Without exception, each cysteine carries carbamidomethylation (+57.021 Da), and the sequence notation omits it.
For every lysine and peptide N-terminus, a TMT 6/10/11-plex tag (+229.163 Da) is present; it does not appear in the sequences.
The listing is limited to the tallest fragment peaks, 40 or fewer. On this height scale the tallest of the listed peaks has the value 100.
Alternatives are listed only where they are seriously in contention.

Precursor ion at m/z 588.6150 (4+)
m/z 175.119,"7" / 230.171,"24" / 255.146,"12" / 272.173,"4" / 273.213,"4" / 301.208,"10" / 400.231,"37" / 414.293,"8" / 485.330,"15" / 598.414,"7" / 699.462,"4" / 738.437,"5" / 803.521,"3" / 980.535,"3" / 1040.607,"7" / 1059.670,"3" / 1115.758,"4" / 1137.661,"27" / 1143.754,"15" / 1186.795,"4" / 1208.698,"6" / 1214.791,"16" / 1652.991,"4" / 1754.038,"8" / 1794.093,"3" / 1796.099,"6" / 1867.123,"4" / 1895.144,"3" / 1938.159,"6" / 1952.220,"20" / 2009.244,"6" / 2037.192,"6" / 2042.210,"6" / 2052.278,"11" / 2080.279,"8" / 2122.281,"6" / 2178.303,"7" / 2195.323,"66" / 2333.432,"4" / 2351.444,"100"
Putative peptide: ALAITSKAPPAKDGAPR
Assignment confidence: almost certain
Modifications: only the fixed ones | Chemical formula: C97[13C]12H186N25[15N]3O28 | Calculated monoisotopic mass: 2350.4305 Da | Precursor mass error: +0.2 ppm | Bonds covered: 12 of 16 | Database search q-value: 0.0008 | Taxon: Homo sapiens | Observed mass: 2350.431 Da
Peak labels: 175.12 y1+ | 230.17 tag ion | 255.15 y2-NH3+ | 272.17 y2+ | 273.21 a1+ | 301.21 b1+ | 400.23 y4+ | 414.29 b2+ | 485.33 b3+ | 598.41 b4+ | 699.46 b5+ | 738.44 int PPAKD | 1040.61 y8+ | 1115.76 a7+ | 1137.66 y9+ | 1143.75 b7+ | 1186.80 a8+ | 1208.70 y10+ | 1214.79 b8+ | 1652.99 y12+ | 1754.04 y13+ | 1867.12 y14+ | 1938.16 y15+ | 1952.22 b13+ | 2009.24 b14+ | 2052.28 a15+ | 2080.28 b15+ | 2351.44 precursor+

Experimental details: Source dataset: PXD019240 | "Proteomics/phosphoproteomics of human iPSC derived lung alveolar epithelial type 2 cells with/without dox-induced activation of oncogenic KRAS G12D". Taxonomy: Homo sapiens. Human iPSC-derived alveolar epithelial type 2 cells (iAEC2s) engineered with a doxycycline-inducible oncogenic KRAS G12D cassette were used to model the earliest events of lung adenocarcinoma initiation. Dox-exposed and vehicle-exposed cells were compared by TMT-labelled deep proteomics and phosphoproteomics; all eight samples were pooled in one TMT set, so every run holds both conditions. The sample: strain: iPSC line with NKX2-1 GFP and SFTPC tdTomato reporters; material: iPSC-derived alveolar epithelial type 2 cells; genotype: doxycycline-inducible KRAS G12D in AAVS1; extract: whole proteome; tmt mix: doxycycline vs vehicle. The digest was prepared with trypsin. Instrument of acquisition: Q Exactive HF-X. The software merged each recognised isotope cluster into one peak at charge 1.